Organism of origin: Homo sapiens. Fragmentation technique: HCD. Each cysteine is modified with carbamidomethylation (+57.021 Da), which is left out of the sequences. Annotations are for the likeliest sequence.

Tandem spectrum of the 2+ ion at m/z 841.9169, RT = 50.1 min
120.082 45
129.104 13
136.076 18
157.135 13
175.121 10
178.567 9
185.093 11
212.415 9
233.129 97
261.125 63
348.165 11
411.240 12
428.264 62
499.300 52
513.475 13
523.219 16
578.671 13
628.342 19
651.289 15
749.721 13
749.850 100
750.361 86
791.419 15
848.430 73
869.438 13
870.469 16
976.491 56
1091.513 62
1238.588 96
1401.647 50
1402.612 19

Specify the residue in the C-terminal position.
Arginine, written R.

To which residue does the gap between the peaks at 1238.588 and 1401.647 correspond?
Between the peaks lies a gap of 163.059, matching tyrosine (Y), for which the residue mass is 163.063.

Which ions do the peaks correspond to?
y1 +R at 175.121, y4 +PGV at 428.264, y5 +A at 499.300, y6 +E at 628.342, y7 +Y at 791.419, y8 +G at 848.430, y9 +Q at 976.491, y10 +D at 1091.513, y11 +F at 1238.588, y12 +Y at 1401.647, y13++ +P at 749.850, y4-NH3 at 411.240, a2 at 157.135, internal PY-CO at 233.129, internal PY at 261.125, internal PYFD at 523.219, imm F at 120.082, imm Y at 136.076

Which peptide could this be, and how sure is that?
ALPYFDQGYEAPGVR
How sure: confident

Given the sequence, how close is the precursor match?
That is an error of +5.5 ppm, since the calculated m/z is 841.9123.

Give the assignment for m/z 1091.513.
What appears at m/z 1091.513 is y10, namely the last 10 residues (DQGYEAPGVR), charge 1+.

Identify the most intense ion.
That peak, m/z 749.850, is y13++: the last 13 residues (PYFDQGYEAPGVR), charge 2+.

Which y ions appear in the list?
y1, y4, y5, y6, y7, y8, y9, y10, y11, y12 and y13.